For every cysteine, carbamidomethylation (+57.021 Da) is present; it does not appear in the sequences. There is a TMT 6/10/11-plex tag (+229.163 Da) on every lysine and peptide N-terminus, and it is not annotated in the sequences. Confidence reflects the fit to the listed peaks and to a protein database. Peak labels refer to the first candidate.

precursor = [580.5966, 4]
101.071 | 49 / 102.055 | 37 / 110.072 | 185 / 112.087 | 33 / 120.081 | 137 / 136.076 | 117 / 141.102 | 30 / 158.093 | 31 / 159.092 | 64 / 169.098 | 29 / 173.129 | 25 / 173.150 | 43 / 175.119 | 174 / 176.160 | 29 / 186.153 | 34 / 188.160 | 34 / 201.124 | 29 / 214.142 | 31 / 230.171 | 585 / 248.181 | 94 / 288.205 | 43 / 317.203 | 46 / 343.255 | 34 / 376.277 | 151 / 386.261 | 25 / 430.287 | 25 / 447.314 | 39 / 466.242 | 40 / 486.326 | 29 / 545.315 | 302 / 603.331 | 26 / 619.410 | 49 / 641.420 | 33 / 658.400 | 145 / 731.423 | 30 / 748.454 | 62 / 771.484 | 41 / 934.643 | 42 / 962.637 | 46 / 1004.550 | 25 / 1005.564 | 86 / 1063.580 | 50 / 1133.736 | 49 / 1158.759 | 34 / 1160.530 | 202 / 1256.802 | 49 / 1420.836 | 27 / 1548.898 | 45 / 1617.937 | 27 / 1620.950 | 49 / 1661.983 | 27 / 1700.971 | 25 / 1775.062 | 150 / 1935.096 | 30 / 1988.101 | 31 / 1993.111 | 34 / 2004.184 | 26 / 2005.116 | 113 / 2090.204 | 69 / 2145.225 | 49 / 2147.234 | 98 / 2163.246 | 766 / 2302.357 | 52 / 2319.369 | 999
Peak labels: 175.12 y1, 619.41 y3, 748.45 y4, 1063.58 y6, 1420.84 y7, 1548.90 y8, 1661.98 y9, 1775.06 y10, 317.20 b1, 430.29 b2, 545.32 b3, 658.40 b4, 771.48 b5, 1256.80 b7, 1700.97 b10, 158.09 y1-NH3, 731.42 y4-NH3, 2319.37 precursor, 101.07 immonium Q, 102.06 immonium E, 112.09 immonium R-NH3, 159.09 immonium W, 230.17 whole tag
Best hit: SIDLIQKWEEKSR
Conf.: very high
PTMs: only the fixed ones
Theoretical neutral mass: 2318.3567 Da
Mass error: +0.3 ppm
Intensity explained: 50%
Cleavages seen: 10 of 12
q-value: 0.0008
Source protein: Choline-phosphate cytidylyltransferase A (PCYT1A, P49585)
Taxon: Homo sapiens
Neutral mass: 2318.357 Da
Order not fixed by the main ion series: W8-E9, K11-S12

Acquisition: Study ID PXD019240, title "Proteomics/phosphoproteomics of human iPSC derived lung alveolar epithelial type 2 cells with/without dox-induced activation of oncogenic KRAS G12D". The origin of the sample is Homo sapiens. Experimental condition: strain: iPSC line with NKX2-1 GFP and SFTPC tdTomato reporters; material: iPSC-derived alveolar epithelial type 2 cells; genotype: doxycycline-inducible KRAS G12D in AAVS1; extract: whole proteome; tmt mix: doxycycline vs vehicle. Cleaved with trypsin. Measured on Q Exactive HF-X. Multiply charged fragments may be listed at their singly charged m/z, since the data were charge-deconvoluted.